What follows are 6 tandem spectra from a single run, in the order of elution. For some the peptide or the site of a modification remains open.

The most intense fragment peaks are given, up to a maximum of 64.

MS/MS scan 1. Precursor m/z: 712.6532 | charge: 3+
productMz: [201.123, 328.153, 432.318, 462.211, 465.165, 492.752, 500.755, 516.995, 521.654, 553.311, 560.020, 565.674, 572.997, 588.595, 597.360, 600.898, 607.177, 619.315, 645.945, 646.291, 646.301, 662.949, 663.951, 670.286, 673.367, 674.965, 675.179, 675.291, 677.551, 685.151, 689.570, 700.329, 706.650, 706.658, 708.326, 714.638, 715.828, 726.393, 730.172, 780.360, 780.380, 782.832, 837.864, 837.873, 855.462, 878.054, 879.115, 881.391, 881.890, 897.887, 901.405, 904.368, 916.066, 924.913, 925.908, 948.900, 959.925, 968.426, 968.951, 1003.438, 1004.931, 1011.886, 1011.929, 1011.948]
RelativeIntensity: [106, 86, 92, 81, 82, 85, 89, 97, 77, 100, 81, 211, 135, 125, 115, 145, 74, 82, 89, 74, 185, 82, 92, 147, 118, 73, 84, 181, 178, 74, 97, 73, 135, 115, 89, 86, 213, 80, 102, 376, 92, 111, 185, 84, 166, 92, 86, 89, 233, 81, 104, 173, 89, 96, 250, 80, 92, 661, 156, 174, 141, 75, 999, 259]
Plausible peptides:
- ISSSSDGSNMEGESSYSKRK	fairly confident, 90%
PTMs: none
Measured neutral mass: 2134.938 Da
Peak labels:
* 855.462 = y7
* 492.752 = y8(2+)
* 708.326 = y12(2+)
* 780.360 = y14(2+)
* 837.873 = y15(2+)
* 881.391 = y16(2+)
* 924.913 = y17(2+)
* 968.426 = y18(2+)
* 645.945 = y18(3+)
* 1011.929 = y19(2+)
* 674.965 = y19(3+)
* 201.123 = b2
* 462.211 = b5
* 959.925 = y18-NH3(2+)
* 1003.438 = y19-NH3(2+)
* 706.650 = p-H2O(3+)

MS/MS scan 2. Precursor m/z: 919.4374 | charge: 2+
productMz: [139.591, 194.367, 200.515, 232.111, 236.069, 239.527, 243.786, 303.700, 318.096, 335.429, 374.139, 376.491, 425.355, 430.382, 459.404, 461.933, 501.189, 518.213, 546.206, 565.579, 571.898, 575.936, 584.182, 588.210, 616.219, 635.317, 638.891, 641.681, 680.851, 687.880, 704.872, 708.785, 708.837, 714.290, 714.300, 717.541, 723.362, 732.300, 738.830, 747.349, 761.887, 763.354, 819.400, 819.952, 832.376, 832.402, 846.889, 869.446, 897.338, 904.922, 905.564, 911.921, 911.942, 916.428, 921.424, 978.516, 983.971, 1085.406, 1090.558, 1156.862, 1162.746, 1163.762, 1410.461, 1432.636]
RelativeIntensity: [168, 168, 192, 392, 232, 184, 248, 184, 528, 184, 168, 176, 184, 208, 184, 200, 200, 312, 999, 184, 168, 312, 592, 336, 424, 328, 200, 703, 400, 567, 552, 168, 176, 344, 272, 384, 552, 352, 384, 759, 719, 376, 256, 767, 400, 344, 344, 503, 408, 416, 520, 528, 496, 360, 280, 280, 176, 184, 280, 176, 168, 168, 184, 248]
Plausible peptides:
- SDDDLSVQQKSTQQMK	fairly confident, 90%
PTMs: none
Measured neutral mass: 1836.860 Da
Peak labels:
* 635.317 = y5
* 978.516 = y8
* 318.096 = b3
* 546.206 = b5
* 732.300 = b7
* 1432.636 = b13
* 714.290 = b7-H2O
* 518.213 = a5

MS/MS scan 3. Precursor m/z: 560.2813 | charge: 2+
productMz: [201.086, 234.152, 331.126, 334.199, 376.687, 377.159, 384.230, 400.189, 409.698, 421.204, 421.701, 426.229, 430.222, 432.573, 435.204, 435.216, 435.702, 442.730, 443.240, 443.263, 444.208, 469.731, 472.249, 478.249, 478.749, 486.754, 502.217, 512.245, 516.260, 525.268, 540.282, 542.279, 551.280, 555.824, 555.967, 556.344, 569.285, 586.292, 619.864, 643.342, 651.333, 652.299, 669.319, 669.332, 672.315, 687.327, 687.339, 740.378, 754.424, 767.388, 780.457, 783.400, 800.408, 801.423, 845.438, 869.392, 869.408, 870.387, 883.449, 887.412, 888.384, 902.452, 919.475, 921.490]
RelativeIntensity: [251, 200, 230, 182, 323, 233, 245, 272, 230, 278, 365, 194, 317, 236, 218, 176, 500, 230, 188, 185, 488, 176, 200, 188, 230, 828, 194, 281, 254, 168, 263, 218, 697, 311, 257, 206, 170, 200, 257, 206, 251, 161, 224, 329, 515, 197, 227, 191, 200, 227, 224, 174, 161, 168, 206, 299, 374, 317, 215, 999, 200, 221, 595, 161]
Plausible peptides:
- AEEDKVNTLT	fairly confident, 90%
PTMs: none
Measured neutral mass: 1118.548 Da
Peak labels:
* 334.199 = y3
* 919.475 = y8
* 201.086 = b2
* 672.315 = b6
* 887.412 = b8
* 444.208 = b8(2+)
* 430.222 = y4-H2O
* 902.452 = y8-NH3
* 869.392 = b8-H2O
* 870.387 = b8-NH3
* 435.204 = b8-H2O(2+)
* 435.702 = b8-NH3(2+)
* 551.280 = p-H2O(2+)
* 443.263 = int. KVNT
* 502.217 = int. EEDK

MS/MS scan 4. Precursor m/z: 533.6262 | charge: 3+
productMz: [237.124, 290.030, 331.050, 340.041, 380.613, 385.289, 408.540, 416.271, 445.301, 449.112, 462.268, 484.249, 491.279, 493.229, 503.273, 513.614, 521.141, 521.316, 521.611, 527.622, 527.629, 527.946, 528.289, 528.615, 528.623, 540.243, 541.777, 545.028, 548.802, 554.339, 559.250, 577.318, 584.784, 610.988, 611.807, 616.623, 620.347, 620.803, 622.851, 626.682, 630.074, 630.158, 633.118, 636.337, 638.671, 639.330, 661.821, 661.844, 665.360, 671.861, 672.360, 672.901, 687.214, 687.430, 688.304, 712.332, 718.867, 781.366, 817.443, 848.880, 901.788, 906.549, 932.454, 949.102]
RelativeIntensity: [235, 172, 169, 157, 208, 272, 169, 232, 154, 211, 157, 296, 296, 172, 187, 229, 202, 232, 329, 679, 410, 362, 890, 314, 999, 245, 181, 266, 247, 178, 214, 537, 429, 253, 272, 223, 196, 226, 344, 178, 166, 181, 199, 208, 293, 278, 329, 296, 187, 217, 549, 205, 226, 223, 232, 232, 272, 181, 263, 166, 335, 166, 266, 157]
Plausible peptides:
- QKADDGRPFPQVIK	tentative, 40%
Measured neutral mass: 1597.857 Da
Peak labels:
* 521.316 = y9(2+)
* 636.337 = y11(2+)
* 671.861 = y12(2+)
* 620.803 = b11(2+)
* 540.243 = b5-H2O
* 611.807 = b11-H2O(2+)
* 661.821 = b12-NH3(2+)
* 527.622 = p-H2O(3+)
* 527.946 = p-NH3(3+)

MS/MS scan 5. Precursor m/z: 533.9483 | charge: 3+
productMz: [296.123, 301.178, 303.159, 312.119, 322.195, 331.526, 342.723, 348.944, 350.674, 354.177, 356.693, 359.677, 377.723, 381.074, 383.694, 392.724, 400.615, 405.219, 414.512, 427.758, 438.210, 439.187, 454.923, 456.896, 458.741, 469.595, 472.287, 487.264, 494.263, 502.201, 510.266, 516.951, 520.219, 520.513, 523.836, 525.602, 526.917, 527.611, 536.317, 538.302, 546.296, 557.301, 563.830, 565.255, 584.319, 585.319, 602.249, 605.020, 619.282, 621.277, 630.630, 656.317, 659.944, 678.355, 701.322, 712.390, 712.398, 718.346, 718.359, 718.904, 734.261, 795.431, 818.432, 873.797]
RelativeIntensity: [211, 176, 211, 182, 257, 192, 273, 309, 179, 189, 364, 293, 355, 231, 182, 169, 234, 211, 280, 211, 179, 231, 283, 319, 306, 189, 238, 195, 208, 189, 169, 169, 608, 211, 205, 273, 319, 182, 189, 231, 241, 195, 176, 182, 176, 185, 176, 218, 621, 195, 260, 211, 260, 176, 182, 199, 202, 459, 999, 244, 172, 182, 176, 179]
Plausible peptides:
- GPFKGPQAVVVSHNY	confident, 99%
PTMs: none
Measured neutral mass: 1598.823 Da
Peak labels:
* 296.123 = y2
* 520.219 = y4
* 619.282 = y5
* 718.346 = y6
* 359.677 = y6(2+)
* 487.264 = b5
* 584.319 = b6
* 712.390 = b7
* 356.693 = b7(2+)
* 502.201 = y4-H2O
* 602.249 = y5-NH3
* 701.322 = y6-NH3
* 350.674 = y6-H2O(2+)
* 383.694 = b8-NH3(2+)
* 354.177 = int. GPQA
* 438.210 = int. VSHN

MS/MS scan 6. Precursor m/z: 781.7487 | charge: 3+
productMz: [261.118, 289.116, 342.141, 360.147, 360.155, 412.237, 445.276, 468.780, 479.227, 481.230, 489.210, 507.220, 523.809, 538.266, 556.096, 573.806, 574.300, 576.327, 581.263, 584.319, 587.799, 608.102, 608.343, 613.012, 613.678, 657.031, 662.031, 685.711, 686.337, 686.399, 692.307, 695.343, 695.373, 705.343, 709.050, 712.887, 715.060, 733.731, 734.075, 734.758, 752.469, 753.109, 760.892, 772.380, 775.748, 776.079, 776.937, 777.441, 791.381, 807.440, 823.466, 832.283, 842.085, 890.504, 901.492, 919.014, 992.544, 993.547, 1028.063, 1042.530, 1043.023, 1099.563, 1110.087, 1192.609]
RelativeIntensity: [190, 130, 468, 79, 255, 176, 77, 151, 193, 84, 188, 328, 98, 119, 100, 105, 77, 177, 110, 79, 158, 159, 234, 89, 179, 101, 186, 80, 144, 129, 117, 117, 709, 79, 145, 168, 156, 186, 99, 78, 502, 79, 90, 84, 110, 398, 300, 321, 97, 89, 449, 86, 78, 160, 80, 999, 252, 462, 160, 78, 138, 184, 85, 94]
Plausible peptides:
- SGGSAFGQVKSSVSQIKSYGQLK	confident, 99%
PTMs: none
Measured neutral mass: 2342.224 Da
Peak labels:
* 445.276 = y4
* 608.343 = y5
* 695.373 = y6
* 823.466 = y7
* 412.237 = y7(2+)
* 468.780 = y8(2+)
* 576.327 = y10(2+)
* 712.887 = y13(2+)
* 776.937 = y14(2+)
* 890.504 = y16(2+)
* 919.014 = y17(2+)
* 992.544 = y18(2+)
* 1028.063 = y19(2+)
* 733.731 = y21(3+)
* 289.116 = b4
* 360.155 = b5
* 507.220 = b6
* 692.307 = b8
* 791.381 = b9
* 1192.609 = b13
* 760.892 = b16(2+)
* 1042.530 = b21(2+)
* 523.809 = y9-H2O(2+)
* 342.141 = b5-H2O
* 489.210 = b6-H2O
* 538.266 = b12-H2O(2+)
* 587.799 = b13-H2O(2+)
* 695.343 = b15-H2O(2+)
* 261.118 = a4
* 479.227 = a6
* 775.748 = p-H2O(3+)
* 776.079 = p-NH3(3+)
* 777.441 = y14(2+) 13C
* 1043.023 = b21(2+) 13C

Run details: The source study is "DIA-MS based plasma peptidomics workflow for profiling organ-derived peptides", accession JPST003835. Species sampled: Mus musculus. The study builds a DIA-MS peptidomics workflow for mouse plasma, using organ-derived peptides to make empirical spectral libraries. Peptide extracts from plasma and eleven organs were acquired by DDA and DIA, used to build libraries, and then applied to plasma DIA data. Conditions of this sample: material: muscle; extract: endogenous peptide extract. Protease: none. MS instrument: timsTOF HT.